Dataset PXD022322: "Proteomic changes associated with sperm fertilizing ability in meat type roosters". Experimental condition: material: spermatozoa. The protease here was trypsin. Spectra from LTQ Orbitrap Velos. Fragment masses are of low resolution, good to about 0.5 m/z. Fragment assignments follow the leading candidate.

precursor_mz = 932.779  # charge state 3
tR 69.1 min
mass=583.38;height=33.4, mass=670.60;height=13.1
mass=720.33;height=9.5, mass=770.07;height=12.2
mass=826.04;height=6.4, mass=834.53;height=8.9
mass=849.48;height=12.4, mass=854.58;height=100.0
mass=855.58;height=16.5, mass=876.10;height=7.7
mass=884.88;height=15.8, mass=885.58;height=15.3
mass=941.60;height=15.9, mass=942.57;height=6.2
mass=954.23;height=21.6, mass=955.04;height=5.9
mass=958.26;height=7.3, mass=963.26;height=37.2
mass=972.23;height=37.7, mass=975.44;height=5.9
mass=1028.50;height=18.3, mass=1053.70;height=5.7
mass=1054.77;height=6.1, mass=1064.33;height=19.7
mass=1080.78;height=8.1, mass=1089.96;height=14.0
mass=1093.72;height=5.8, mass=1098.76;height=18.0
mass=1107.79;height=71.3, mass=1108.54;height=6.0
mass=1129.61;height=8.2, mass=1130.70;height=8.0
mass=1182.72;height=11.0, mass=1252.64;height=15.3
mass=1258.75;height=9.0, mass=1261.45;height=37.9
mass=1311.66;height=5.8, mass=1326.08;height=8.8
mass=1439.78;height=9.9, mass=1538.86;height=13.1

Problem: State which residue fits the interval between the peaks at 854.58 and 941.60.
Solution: The gap equals 87.02 and corresponds to serine (S), which has a residue mass of 87.03.

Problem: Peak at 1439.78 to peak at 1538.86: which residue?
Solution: The spacing comes out at 99.08. That corresponds to valine (V), residue mass 99.07.

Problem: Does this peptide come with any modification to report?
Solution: No, none.

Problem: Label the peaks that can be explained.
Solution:
* 583.38 = y5
* 854.58 = y8
* 941.60 = y9
* 1028.50 = y10
* 1129.61 = y11
* 1258.75 = y12
* 849.48 = b7
* 1053.70 = b9
* 1182.72 = b10
* 1311.66 = b11
* 1439.78 = b12
* 720.33 = b12++
* 1538.86 = b13
* 770.07 = b13++
* 834.53 = b14++
* 884.88 = b15++
* 972.23 = b17++
* 1064.33 = b19++
* 1107.79 = b20++
* 1261.45 = b23++
* 1326.08 = b24++
* 876.10 = b15-H2O++
* 963.26 = b17-H2O++
* 1098.76 = b20-H2O++
* 670.60 = y6 or y13-H2O++
* 855.58 = y8 M+1
* 942.57 = y9 M+1

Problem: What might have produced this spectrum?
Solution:
* TFEDISRGFEEQVETSSPSSPPIEK [0.99]

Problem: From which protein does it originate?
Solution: Solute carrier family 2, facilitated glucose transporter member 3 (SLC2A3, P28568), residues 456 to 480; it is shared, with other genes numbering 1.

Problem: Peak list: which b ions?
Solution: b7, b9, b10, b11, b12, b13, b14, b15, b17, b19, b20, b23 and b24.